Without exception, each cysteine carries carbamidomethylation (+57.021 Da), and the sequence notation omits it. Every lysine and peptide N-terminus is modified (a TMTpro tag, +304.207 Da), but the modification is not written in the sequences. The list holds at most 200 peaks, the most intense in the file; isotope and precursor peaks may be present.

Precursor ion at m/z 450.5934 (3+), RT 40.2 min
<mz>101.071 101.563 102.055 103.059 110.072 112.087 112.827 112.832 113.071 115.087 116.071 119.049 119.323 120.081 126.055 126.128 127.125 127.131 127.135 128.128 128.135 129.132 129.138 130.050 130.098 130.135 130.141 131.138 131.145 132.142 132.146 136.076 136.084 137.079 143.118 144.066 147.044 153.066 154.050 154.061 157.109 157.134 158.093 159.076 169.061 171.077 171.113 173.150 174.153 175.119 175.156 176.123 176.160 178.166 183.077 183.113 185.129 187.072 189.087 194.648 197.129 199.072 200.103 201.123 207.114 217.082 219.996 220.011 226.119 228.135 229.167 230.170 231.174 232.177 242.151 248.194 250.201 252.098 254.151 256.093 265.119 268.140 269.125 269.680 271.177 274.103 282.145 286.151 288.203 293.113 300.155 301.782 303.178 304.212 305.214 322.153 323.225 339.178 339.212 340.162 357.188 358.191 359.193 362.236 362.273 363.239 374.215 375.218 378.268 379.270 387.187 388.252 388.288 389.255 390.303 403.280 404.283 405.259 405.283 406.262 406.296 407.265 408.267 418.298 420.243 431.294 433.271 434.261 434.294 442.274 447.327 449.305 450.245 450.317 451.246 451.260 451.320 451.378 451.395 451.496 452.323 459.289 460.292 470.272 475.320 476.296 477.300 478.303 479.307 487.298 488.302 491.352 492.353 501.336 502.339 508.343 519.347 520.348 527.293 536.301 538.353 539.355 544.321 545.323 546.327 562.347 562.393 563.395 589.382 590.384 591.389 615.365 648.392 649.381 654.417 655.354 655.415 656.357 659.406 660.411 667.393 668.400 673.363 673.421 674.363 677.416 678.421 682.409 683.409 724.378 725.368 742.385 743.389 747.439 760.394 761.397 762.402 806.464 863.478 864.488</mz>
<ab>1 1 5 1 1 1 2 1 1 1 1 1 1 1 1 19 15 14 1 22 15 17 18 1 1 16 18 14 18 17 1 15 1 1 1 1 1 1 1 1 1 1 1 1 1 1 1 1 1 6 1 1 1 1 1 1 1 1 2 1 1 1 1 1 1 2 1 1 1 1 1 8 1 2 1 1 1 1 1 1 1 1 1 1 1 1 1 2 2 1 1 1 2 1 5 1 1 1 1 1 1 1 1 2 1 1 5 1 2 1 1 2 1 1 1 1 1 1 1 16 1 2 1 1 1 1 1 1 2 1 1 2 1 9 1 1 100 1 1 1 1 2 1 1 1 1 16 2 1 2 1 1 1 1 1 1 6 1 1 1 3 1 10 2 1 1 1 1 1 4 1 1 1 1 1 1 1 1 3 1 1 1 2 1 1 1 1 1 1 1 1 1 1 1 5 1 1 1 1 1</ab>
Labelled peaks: Q immonium at 101.071; E immonium at 102.055; E immonium+i at 103.059; R-NH3 immonium at 112.087; tag reporter at 126.128; tag reporter at 127.125; tag reporter at 127.131; tag reporter at 127.135; tag reporter at 128.128; tag reporter at 128.135; tag reporter at 129.132; tag reporter at 129.138; tag reporter at 130.135; tag reporter at 130.141; tag reporter at 131.138; tag reporter at 131.145; tag reporter at 132.142; tag reporter at 132.146; internal-GL-CO at 143.118; y1-H2O at 157.109; internal-AI-CO at 157.134; y1-NH3 at 158.093; internal-EG-CO at 159.076; internal-EG-H2O at 169.061; internal-GL at 171.113; y1 at 175.119; y1+i at 176.123; internal-IS-H2O at 183.113; internal-AI at 185.129; internal-EG at 187.072; internal-SE-CO at 189.087; internal-SE-H2O at 199.072; internal-AQ at 200.103; internal-IS at 201.123; internal-SE at 217.082; internal-GLA at 242.151; internal-SEG-H2O at 256.093; internal-SEG at 274.103; internal-EGL-H2O at 282.145; y2-NH3 at 286.151; internal-EGL at 300.155; y2 at 303.178; intact tag at 305.214; y3-NH3 at 357.188; y3-NH3+i at 358.191; y3 at 374.215; y3+i at 375.218; a1 at 378.268; a1+i at 379.270; internal-ISEG at 387.187; b1 at 406.262; b1+i at 407.265; b1+2i at 408.267; b2-H2O at 459.289; b2-H2O+i at 460.292; y4-NH3 at 470.272; b2 at 477.300; b2+i at 478.303; b2+2i at 479.307; y4 at 487.298; y4+i at 488.302; y5-NH3 at 527.293; y5 at 544.321; y5+i at 545.323; y5+2i at 546.327; a3 at 562.393; a3+i at 563.395; b3 at 590.384; b3+i at 591.389; y6-H2O at 655.354; y6-H2O+i at 656.357; b4-H2O at 659.406; b4-H2O+i at 660.411; y6 at 673.363; y6+i at 674.363; b4 at 677.416; b4+i at 678.421; y7-H2O at 742.385; y7-H2O+i at 743.389; y7 at 760.394; y7+i at 761.397; y7+2i at 762.402; b5 at 806.464; b6 at 863.478; b6+i at 864.488
Proposed peptide: TAISEGLAQR
P(correct): 0.99
Other possibilities: none close
Mass error: -3.8 ppm
Cleavages seen: 9 of 9

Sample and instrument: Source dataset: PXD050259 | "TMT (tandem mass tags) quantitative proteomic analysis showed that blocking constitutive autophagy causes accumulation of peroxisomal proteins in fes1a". Source organism: Arabidopsis thaliana. Sample details: material: seedlings; medium: MS solid medium. Proteolytic enzyme: trypsin. MS/MS on Q Exactive HF, fragmentation by HCD.